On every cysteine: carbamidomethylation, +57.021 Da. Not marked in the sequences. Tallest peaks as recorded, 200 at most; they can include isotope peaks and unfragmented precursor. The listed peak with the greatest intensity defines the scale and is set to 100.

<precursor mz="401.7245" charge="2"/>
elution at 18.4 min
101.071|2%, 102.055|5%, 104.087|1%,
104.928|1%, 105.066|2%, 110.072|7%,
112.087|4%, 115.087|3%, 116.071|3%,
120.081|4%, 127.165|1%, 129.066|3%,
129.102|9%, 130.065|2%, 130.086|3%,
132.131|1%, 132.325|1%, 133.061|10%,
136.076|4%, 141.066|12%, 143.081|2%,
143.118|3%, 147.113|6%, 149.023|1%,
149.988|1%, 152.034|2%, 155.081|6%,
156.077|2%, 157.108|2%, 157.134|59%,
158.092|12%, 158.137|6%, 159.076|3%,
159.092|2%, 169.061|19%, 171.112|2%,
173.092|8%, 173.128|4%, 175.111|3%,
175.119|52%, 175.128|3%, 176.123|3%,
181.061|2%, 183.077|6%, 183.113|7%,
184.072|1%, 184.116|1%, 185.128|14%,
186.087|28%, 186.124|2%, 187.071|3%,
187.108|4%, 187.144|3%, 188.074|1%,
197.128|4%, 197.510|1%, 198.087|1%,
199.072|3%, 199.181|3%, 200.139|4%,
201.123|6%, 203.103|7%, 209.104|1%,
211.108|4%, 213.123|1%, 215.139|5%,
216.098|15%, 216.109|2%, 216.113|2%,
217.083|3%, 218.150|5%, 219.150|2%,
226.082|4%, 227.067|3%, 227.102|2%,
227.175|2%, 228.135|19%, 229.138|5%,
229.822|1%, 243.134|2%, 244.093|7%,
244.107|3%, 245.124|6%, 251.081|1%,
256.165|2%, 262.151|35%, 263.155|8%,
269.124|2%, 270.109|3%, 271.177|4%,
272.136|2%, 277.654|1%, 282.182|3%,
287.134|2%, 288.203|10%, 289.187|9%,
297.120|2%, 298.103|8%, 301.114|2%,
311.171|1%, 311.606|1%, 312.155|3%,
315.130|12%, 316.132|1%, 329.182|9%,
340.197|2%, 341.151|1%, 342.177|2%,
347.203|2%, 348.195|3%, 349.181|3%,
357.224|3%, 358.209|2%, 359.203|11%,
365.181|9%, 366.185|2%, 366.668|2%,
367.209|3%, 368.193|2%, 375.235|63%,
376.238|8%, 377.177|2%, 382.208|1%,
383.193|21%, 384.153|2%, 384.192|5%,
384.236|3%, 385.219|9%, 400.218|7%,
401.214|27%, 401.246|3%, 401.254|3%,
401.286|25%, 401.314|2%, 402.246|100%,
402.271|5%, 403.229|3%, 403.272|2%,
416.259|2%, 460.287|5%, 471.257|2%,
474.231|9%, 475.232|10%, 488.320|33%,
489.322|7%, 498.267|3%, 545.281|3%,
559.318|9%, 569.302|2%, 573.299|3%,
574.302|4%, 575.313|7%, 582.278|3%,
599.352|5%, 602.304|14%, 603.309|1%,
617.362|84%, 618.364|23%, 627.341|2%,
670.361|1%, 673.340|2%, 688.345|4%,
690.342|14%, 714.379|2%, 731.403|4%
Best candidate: ANEILSR
Posterior probability: 99%
Modified residues: none | Elemental formula: C33H59N11O12 | Calculated mass: 801.4345 Da | Precursor mass error: -0.0 ppm | Share of listed intensity explained: 41% | Backbone bonds with an ion: 6 of 6 | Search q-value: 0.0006 | Stretches of unproven order: none
Ions assigned: 175.12 y1; 262.15 y2; 375.24 y3; 488.32 y4; 617.36 y5; 731.40 y6; 186.09 b2; 315.13 b3; 157.11 y1-18; 245.12 y2-17; 357.22 y3-18; 358.21 y3-17; 599.35 y5-18; 714.38 y6-17; 169.06 b2-17; 297.12 b3-18; 298.10 b3-17; 158.09 a2; 287.13 a3; 173.13 internal LS-28; 183.11 internal LS-18; 199.18 internal IL-28; 201.12 internal LS; 215.14 internal EI-28; 216.10 internal NE-28; 226.08 internal NE-18; 227.18 internal IL; 243.13 internal EI; 244.09 internal NE; 102.06 imm E; 112.09 imm R-17; 176.12 y1 isotope; 184.12 internal LS-18 isotope; 263.16 y2 isotope; 316.13 b3 isotope; 376.24 y3 isotope; 489.32 y4 isotope; 618.36 y5 isotope

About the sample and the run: Species in the dataset: Homo sapiens and Mycobacterium tuberculosis H37Rv. Proteins were digested with trypsin. Run on Q Exactive HF-X.